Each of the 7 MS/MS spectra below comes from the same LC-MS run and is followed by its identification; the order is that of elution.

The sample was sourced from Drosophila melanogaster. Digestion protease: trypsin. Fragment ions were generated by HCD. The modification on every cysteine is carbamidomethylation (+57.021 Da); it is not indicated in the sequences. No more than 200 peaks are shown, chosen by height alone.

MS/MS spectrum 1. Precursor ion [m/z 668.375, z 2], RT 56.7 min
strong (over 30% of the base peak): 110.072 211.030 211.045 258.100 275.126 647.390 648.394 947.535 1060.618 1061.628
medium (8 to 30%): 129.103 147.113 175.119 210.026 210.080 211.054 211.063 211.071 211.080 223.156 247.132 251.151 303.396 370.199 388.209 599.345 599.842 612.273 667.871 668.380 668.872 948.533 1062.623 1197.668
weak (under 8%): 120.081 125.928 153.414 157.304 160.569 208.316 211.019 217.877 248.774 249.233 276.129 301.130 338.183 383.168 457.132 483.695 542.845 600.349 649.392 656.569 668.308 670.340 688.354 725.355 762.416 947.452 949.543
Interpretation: HHIGKDPLVYR picked at isotope +1
Posterior probability: 99%
Monoisotopic mass: 1333.7255 Da; Intensity explained: 63%; Precursor neutral mass: 1334.735 Da (M+1 peak)
Explained peaks: 647.390 [y5+], 275.126 [b2+], 110.072 [immonium H], 1060.618 [y9+], 947.535 [y8+], 1061.628 [y9+ M+1], 648.394 [y5+ M+1], 370.199 [b3-H2O+], 948.533 [y8+ M+1], 599.345 [y10++], 667.871 [precursor++], 251.151 [internal HI], 175.119 [y1+], 223.156 [internal HI-CO], 388.209 [b3+], 1062.623 [y9+ M+2], 247.132 [a2+], 1197.668 [y10+], 599.842 [y10++ M+1], 762.416 [y6+], 649.392 [y5+ M+2], 949.543 [y8+ M+2], 688.354 [b6+], 338.183 [y2+], 670.340 [b6-H2O+], 600.349 [y10++ M+2], 276.129 [b2+ M+1]

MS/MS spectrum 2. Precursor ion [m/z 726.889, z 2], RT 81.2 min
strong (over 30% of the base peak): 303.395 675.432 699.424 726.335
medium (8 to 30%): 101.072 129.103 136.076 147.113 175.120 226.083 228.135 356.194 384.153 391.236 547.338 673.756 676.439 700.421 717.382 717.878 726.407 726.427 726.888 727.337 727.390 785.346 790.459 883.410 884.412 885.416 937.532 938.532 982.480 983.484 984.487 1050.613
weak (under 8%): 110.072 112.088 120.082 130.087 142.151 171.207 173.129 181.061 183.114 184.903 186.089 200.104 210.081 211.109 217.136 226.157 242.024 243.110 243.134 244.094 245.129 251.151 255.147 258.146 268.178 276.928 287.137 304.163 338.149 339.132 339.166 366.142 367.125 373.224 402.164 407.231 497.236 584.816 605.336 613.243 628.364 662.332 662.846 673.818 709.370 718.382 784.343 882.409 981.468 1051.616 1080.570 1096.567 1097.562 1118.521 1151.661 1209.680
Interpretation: ENGTIFDKRPFK picked at isotope +1
Posterior probability: 99%
Monoisotopic mass: 1450.7569 Da; Intensity explained: 29%; Precursor neutral mass: 1451.763 Da (M+1 peak)
Explained peaks: 675.432 [y5+], 937.532 [y7+], 384.153 [b4-H2O+], 1050.613 [y8+], 717.382 [precursor-H2O++], 129.103 [y1-H2O+], 790.459 [y6+], 938.532 [y7+ M+1], 547.338 [y4+], 147.113 [y1+], 717.878 [precursor-H2O++ M+1], 226.083 [b2-H2O+], 391.236 [y3+], 676.439 [y5+ M+1], 1051.616 [y8+ M+1], 120.082 [immonium F], 130.087 [y1-NH3+], 244.094 [b2+], 402.164 [b4+], 497.236 [b5-H2O+], 718.382 [precursor-H2O++ M+2], 1151.661 [y9+], 373.224 [y3-H2O+], 112.088 [immonium R-NH3]

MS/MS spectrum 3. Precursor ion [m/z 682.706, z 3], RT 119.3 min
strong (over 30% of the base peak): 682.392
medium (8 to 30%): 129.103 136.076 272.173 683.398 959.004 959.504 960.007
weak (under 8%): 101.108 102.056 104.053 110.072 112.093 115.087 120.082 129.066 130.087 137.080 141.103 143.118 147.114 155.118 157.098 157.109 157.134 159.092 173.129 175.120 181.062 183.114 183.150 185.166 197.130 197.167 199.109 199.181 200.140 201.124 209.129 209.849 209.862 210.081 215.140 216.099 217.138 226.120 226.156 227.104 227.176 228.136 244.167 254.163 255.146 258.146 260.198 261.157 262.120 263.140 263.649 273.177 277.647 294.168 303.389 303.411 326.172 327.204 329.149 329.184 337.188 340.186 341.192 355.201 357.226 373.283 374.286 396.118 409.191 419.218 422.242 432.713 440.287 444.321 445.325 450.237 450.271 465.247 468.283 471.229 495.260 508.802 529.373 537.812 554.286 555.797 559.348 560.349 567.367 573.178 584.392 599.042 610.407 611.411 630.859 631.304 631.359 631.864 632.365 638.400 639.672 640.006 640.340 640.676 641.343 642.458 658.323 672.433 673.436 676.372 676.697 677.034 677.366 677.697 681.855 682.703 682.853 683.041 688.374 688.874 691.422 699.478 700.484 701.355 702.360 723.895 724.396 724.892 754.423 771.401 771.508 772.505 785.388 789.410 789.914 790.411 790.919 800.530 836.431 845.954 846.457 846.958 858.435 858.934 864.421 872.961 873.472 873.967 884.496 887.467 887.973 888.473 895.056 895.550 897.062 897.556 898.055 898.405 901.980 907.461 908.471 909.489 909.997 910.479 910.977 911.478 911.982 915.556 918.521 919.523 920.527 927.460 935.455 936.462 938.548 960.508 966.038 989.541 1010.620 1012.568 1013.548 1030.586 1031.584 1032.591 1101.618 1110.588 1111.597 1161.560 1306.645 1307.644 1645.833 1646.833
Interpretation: KPEIMADAAYAILTREPR picked at isotope +1
Posterior probability: 99%
Monoisotopic mass: 2044.0775 Da; Intensity explained: 34%; Precursor neutral mass: 2045.096 Da (M+1 peak)
Explained peaks: 272.173 [y2+], 959.504 [y17++ M+1], 136.076 [immonium Y], 959.004 [y17++], 960.007 [y17++ M+2], 910.479 [y16++], 846.457 [y15++ M+1], 789.410 [y14++], 910.977 [y16++ M+1], 340.186 [internal PEI], 845.954 [y15++], 226.156 [b2+], 175.120 [y1+], 911.478 [y16++ M+2], 789.914 [y14++ M+1], 630.859 [y11++], 846.958 [y15++ M+2], 337.188 [b3-H2O+], 960.508 [y17++ M+3], 723.895 [y13++], 631.359 [y11++ M+1], 790.411 [y14++ M+2], 676.697 [precursor-NH3+++], 887.467 [b16++], 724.396 [y13++ M+1], 677.034 [precursor-NH3+++ M+1], 273.177 [y2+ M+1], 639.672 [y17+++], 887.973 [b16++ M+1], 641.343 [y5-NH3+], 209.129 [b2-NH3+], 911.982 [y16++ M+3], 101.108 [a1+], 468.283 [b4+], 355.201 [b3+], 785.388 [b7+], 688.374 [y12++], 724.892 [y13++ M+2], 677.366 [precursor-NH3+++ M+2], 927.460 [b9+], 440.287 [a4+], 888.473 [b16++ M+2], 471.229 [internal PEIM], 1101.618 [y9-NH3+], 938.548 [y8-NH3+], 640.340 [y17+++ M+2], 640.006 [y17+++ M+1], 102.056 [immonium E], 754.423 [y6-NH3+], 254.163 [y2-H2O+], 341.192 [internal PEI M+1], 137.080 [immonium Y M+1], 688.874 [y12++ M+1], 676.372 [precursor-H2O+++], 255.146 [y2-NH3+], 1161.560 [b11+], 157.109 [y1-H2O+], 631.864 [y11++ M+2], 790.919 [y14++ M+3], 450.271 [b4-H2O+], 329.149 [internal ADAA], 677.697 [precursor-NH3+++ M+3], 104.053 [immonium M], 632.365 [y11++ M+3], 327.204 [a3+], 640.676 [y17+++ M+3]

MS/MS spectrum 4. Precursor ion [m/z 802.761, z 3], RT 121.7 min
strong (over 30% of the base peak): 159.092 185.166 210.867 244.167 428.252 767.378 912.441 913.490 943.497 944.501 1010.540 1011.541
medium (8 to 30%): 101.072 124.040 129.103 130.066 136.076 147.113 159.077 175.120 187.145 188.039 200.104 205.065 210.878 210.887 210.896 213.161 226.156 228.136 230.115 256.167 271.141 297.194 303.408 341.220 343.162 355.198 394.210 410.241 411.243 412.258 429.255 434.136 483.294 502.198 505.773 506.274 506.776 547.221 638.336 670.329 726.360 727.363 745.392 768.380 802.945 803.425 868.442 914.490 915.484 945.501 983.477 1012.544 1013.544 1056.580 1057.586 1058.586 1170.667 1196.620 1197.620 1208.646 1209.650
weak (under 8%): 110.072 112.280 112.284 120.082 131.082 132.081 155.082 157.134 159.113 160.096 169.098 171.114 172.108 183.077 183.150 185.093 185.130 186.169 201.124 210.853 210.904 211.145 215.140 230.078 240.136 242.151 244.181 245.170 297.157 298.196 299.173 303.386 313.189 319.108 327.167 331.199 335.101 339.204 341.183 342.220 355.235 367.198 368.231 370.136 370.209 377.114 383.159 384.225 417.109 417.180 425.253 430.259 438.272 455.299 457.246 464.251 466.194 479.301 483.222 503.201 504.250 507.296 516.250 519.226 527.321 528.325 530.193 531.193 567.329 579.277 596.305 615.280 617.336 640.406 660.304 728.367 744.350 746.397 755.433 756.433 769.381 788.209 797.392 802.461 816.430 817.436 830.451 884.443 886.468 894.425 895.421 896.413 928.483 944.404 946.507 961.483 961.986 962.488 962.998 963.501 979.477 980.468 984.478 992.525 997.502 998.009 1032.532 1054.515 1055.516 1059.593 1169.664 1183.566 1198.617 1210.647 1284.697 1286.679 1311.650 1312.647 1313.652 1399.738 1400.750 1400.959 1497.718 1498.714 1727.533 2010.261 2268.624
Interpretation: LVQAAPAKQWDWPPAQIMEPK picked at isotope +2
Posterior probability: 98%
Monoisotopic mass: 2403.2409 Da; Intensity explained: 49%; Precursor neutral mass: 2405.261 Da (M+2 peak)
Explained peaks: 1010.540 [y9+], 244.167 [y2+], 159.092 [immonium W], 185.166 [a2+], 1011.541 [y9+ M+1], 913.490 [y8+], 129.103 [y1-H2O+], 914.490 [y8+ M+1], 505.773 [y9++], 1012.544 [y9+ M+2], 410.241 [internal PAQI], 213.161 [b2+], 101.072 [immonium Q], 341.220 [b3+], 726.360 [internal PAKQWD], 506.274 [y9++ M+1], 1196.620 [y10+], 1208.646 [b11+], 271.141 [internal QAA], 147.113 [y1+], 297.194 [internal PAK], 226.156 [y2-H2O+], 412.258 [b4+], 1209.650 [b11+ M+1], 727.363 [internal PAKQWD M+1], 1197.620 [y10+ M+1], 483.294 [b5+], 355.198 [y3-H2O+], 394.210 [internal PPAQ], 638.336 [internal PPAQIM], 506.776 [y9++ M+2], 411.243 [internal PAQI M+1], 868.442 [y14-H2O++], 745.392 [y6+], 1013.544 [y9+ M+3], 670.329 [internal PAQIME], 299.173 [internal VQA], 245.170 [y2+ M+1], 961.986 [y16++ M+1], 1497.718 [y12+], 297.157 [internal PAQ], 617.336 [y5+], 425.253 [internal PAKQ], 507.296 [internal PPAQI], 186.169 [a2+ M+1], 1198.617 [y10+ M+2], 962.488 [y16++ M+2], 455.299 [a5+], 816.430 [y7+], 370.209 [internal VQAA], 457.246 [y8++], 504.250 [y4+], 160.096 [immonium W M+1], 728.367 [internal PAKQWD M+2], 961.483 [y16++], 817.436 [y7+ M+1], 1311.650 [y11+], 992.525 [y9-H2O+], 1498.714 [y12+ M+1], 240.136 [internal AAP], 1312.647 [y11+ M+1], 1210.647 [b11+ M+2], 962.998 [y16++ M+3], 1032.532 [y18++], 1313.652 [y11+ M+2], 746.397 [y6+ M+1], 298.196 [internal PAK M+1], 313.189 [internal AQI], 368.231 [internal APAK], 342.220 [b3+ M+1]

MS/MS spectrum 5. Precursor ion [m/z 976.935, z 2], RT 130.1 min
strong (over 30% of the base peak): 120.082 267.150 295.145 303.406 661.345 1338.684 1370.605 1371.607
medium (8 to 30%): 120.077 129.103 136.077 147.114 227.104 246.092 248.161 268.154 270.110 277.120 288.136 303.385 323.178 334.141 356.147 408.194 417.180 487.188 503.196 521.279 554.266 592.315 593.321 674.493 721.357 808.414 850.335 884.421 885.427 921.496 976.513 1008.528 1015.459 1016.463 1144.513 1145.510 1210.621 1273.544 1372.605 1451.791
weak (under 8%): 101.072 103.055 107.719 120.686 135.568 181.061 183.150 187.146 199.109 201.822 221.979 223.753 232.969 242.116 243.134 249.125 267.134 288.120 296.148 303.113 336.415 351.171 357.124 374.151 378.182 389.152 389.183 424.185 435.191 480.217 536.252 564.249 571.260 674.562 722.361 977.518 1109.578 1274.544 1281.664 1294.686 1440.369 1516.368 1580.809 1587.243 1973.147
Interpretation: FFEGTPEEMYEALCTK picked at isotope +1
Posterior probability: 99%
Monoisotopic mass: 1950.8380 Da; Intensity explained: 59%; Precursor neutral mass: 1951.855 Da (M+1 peak)
Explained peaks: 267.150 [a2+], 120.082 [immonium F], 1370.605 [y11+], 1371.607 [y11+ M+1], 295.145 [b2+], 408.194 [y3+], 1372.605 [y11+ M+2], 884.421 [y7+], 592.315 [y5+], 356.147 [internal PEE], 1015.459 [y8+], 268.154 [a2+ M+1], 885.427 [y7+ M+1], 227.104 [internal PE], 1016.463 [y8+ M+1], 721.357 [y6+], 270.110 [internal EGT-H2O], 277.120 [internal FE], 334.141 [internal FEG], 136.077 [immonium Y], 1145.510 [y9+ M+1], 1273.544 [y10+], 521.279 [y4+], 487.188 [internal PEEM], 1144.513 [y9+], 248.161 [y2+], 129.103 [y1-H2O+], 147.114 [y1+], 593.321 [y5+ M+1], 288.120 [internal EGT], 564.249 [b5-H2O+], 199.109 [internal TP], 722.361 [y6+ M+1], 1274.544 [y10+ M+1], 249.125 [internal FE-CO], 424.185 [b3+], 435.191 [internal FEGT], 296.148 [b2+ M+1]

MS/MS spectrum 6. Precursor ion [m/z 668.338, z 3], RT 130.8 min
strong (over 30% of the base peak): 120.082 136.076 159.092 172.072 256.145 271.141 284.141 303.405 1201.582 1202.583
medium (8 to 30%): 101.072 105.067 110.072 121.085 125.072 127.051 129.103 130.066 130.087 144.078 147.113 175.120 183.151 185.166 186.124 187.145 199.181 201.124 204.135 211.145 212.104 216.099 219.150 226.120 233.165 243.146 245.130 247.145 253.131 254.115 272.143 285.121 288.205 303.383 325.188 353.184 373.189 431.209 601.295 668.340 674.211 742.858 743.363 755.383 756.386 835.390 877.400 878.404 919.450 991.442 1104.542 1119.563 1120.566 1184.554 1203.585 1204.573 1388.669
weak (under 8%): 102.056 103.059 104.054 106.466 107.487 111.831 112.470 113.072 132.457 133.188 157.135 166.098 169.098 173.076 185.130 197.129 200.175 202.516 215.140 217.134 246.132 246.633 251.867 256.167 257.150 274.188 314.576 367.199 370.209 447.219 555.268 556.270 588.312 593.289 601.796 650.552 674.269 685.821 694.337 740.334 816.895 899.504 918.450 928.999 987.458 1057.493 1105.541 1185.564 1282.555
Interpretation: NGVVFPWPLNHMQNYGK picked at isotope +2
Posterior probability: 99%
Monoisotopic mass: 1999.9727 Da; Intensity explained: 61%; Precursor neutral mass: 2001.992 Da (M+2 peak)
Explained peaks: 271.141 [b3+], 1201.582 [y10+], 172.072 [b2+], 284.141 [internal PW], 120.082 [immonium F], 256.145 [internal PW-CO], 1202.583 [y10+ M+1], 136.076 [immonium Y], 159.092 [immonium W], 129.103 [y1-H2O+], 601.295 [y10++], 1203.585 [y10+ M+2], 254.115 [b3-NH3+], 147.113 [y1+], 253.131 [b3-H2O+], 245.130 [internal FP], 247.145 [internal VF], 742.858 [y12++], 144.078 [a2+], 243.146 [a3+], 991.442 [y8+], 101.072 [immonium Q], 219.150 [internal VF-CO], 325.188 [internal PLN], 353.184 [b4-NH3+], 186.124 [y2-H2O+], 130.087 [y1-NH3+], 877.400 [y7+], 204.135 [y2+], 1184.554 [y10-NH3+], 183.151 [internal PL-CO], 211.145 [internal PL], 121.085 [immonium F M+1], 878.404 [y7+ M+1], 743.363 [y12++ M+1], 110.072 [immonium H], 272.143 [b3+ M+1], 431.209 [internal FPW], 601.796 [y10++ M+1], 694.337 [y11++], 104.054 [immonium M], 1185.564 [y10-NH3+ M+1], 370.209 [b4+], 685.821 [y11-NH3++], 217.134 [internal FP-CO], 593.289 [internal PLNHM], 367.199 [y3+], 246.132 [internal FP M+1], 256.167 [internal GVV], 257.150 [internal PW-CO M+1], 173.076 [b2+ M+1]

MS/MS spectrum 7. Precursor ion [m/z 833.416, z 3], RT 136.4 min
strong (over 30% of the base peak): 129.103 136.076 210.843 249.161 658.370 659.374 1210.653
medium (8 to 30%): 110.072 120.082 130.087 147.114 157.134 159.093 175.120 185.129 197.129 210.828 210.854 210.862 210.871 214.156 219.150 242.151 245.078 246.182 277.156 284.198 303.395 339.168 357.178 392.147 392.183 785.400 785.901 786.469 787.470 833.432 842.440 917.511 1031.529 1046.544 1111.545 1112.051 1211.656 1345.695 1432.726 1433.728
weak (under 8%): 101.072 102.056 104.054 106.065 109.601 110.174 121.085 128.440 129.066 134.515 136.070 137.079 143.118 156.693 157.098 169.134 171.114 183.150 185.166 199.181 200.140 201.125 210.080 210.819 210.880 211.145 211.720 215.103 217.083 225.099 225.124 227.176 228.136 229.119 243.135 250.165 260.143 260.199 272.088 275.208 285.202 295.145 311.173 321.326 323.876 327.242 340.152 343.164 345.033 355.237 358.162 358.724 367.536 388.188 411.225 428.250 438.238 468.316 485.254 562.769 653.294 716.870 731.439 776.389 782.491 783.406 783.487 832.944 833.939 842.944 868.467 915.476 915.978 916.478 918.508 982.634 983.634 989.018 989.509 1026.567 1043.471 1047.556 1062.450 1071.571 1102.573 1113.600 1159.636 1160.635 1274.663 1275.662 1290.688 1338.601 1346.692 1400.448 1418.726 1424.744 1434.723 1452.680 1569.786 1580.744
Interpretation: YLDEFFLHSADLEMKPSLWR picked at isotope +1
Posterior probability: 99%
Monoisotopic mass: 2496.2148 Da; Intensity explained: 48%; Precursor neutral mass: 2497.226 Da (M+1 peak)
Explained peaks: 136.076 [immonium Y], 658.370 [y5+], 249.161 [a2+], 659.374 [y5+ M+1], 120.082 [immonium F], 392.183 [b3+], 917.511 [y7+], 175.120 [y1+], 110.072 [immonium H], 1432.726 [y12+], 245.078 [internal DE], 786.469 [y6+], 785.901 [y13++ M+1], 277.156 [b2+], 1046.544 [y8+], 1433.728 [y12+ M+1], 785.400 [y13++], 159.093 [immonium W], 1345.695 [y11+], 787.470 [y6+ M+1], 392.147 [internal DEF], 1275.662 [y10+ M+1], 250.165 [a2+ M+1], 918.508 [y7+ M+1], 340.152 [internal LDE-H2O], 225.124 [internal LE-H2O], 260.143 [internal MK], 104.054 [immonium M], 1160.635 [y9+ M+1], 102.056 [immonium E], 201.125 [internal SL], 989.018 [y16++], 915.978 [y15++ M+1], 1274.663 [y10+], 1434.723 [y12+ M+2], 915.476 [y15++], 137.079 [immonium Y M+1], 1338.601 [b11+], 225.099 [internal HS], 1159.636 [y9+], 229.119 [internal LD], 776.389 [y13-H2O++], 1047.556 [y8+ M+1], 217.083 [internal DE-CO], 358.162 [internal LDE], 716.870 [y12++], 1346.692 [y11+ M+1], 916.478 [y15++ M+2], 485.254 [internal FLHS], 1580.744 [b13+], 295.145 [internal FF], 243.135 [internal LE], 1569.786 [y13+], 121.085 [immonium F M+1]